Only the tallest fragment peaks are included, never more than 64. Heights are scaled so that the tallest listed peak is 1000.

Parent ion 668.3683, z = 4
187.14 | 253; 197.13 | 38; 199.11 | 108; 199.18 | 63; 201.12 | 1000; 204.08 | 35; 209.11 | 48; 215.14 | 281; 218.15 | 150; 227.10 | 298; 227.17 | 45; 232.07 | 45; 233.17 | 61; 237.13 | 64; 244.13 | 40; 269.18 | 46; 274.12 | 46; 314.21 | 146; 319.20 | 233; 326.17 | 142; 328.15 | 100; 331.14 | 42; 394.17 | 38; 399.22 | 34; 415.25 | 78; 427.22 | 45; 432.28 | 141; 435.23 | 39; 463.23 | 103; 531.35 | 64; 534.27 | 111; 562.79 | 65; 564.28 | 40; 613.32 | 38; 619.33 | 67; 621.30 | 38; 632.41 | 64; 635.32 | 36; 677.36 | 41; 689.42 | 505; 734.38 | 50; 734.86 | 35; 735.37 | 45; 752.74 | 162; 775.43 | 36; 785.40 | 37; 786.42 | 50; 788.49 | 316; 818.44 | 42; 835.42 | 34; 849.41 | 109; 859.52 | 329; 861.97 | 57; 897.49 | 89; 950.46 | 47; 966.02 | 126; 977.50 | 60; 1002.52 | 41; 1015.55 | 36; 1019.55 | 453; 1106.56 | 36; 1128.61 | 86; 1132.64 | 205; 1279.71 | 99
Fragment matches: b_2 201.12; y_7 689.42; y_10 1019.55; y_9 859.52; y_8 788.49; int PE 227.10; int LT 215.14; int LT-CO 187.14; y_3 319.20; y_11 1132.64; y_21+++ 752.74; y_2 218.15; b_3 314.21; int PEV 326.17; y_4 432.28; y_18++ 966.02; int PEVHA 534.27; int TP 199.11; int PEVH 463.23; int TPE 328.15; y_12 1279.71; y_17++ 897.49; y_21++ 1128.61; b_4 415.25; int VH 237.13; y_5 531.35; y_6 632.41; int LL-CO 199.18; y_16++ 861.97; y_22+++ 786.42; int LC[+57.0215] 274.12; int C[+57.0215]A 232.07; int TPEV 427.22; int LL 227.17; int C[+57.0215]AV 331.14; y_19+++ 677.36; y_10-NH3 1002.52; int DK 244.13; int PEVHAS 621.30; int LT-H2O 197.13; y_19++ 1015.55; int C[+57.0215]A-CO 204.08
Best candidate: SLLTPEVHASLDKFLC[+57.0215]AVGTVLTAK, 99%
Chemical formula: C120H200N30O36S; Precursor error: -0.8 ppm; Matched intensity: 86%; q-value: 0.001; From protein: Hemoglobin alpha, subunit A (HBAA, B5G3P7); Residues: 116-140; Organism: Taeniopygia guttata; Neutral mass: 2669.444 Da

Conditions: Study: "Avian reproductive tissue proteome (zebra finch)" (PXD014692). Sample: Taeniopygia guttata. Recorded for this sample: run type: fraction series; extract: RIPA buffer protein extract, SDS-PAGE in-gel tryptic digest. Protease used: trypsin. MS2 spectra: HCD, acquired on Q Exactive.